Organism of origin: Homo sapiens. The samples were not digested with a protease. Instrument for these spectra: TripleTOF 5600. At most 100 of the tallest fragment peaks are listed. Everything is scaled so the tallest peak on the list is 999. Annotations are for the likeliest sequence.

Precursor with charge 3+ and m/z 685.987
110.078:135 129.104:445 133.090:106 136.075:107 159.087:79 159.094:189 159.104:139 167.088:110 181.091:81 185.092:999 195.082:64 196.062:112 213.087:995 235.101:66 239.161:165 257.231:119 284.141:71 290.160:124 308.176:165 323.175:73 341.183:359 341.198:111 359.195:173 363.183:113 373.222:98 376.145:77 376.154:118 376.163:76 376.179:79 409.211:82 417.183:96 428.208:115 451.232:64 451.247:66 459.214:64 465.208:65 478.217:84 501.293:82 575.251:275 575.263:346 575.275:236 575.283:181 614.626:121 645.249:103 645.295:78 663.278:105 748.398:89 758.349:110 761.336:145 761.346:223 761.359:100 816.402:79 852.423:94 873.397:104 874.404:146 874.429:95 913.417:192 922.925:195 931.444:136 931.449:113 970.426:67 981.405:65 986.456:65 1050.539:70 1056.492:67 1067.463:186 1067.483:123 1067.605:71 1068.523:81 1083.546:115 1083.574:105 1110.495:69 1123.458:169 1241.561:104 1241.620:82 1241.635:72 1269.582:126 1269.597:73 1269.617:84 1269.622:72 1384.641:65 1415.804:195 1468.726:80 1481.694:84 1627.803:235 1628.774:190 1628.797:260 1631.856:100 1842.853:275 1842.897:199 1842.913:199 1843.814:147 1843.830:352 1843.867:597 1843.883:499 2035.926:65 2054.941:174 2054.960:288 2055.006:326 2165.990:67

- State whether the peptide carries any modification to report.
  No modifications to list.

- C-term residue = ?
  Residue: glutamate (E).

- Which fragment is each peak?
  y3 +KSE 363.183, y4 +D 478.217, y5 +P 575.263, y6 +W 761.346, y7 +L 874.429, y8 +G 931.449, y9 +H 1068.523, y12 +WTI 1468.726, y13²⁺ +Y 816.402, y15 +PD 1843.867, b2 +DP 213.087, b12 1481.694, y8-H2O 913.417, b2-H2O 195.082, b8-H2O 970.426, a2 185.092, IHG internal 308.176, PDK internal 341.183, PDY internal 376.154, PDKS internal 428.208, PDYWT internal 663.278, imm. Y 136.075, imm. W 159.094

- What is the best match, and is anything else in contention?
  DPPDYWTIHGLWPDKSE
Assignment confidence: almost certain, 99%

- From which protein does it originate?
  Ribonuclease T2 (RNASET2, O00584), residues 57 to 73.

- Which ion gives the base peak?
  The identity of the m/z 185.092 peak is a2: the first 2 residues (DP), charge 1+, minus CO.

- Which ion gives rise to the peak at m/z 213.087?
  Ion: b2. m/z: 213.087. Corresponds to the first 2 residues (DP), charge 1+.

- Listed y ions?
  y3, y4, y5, y6, y7, y8, y9, y12, y13 and y15.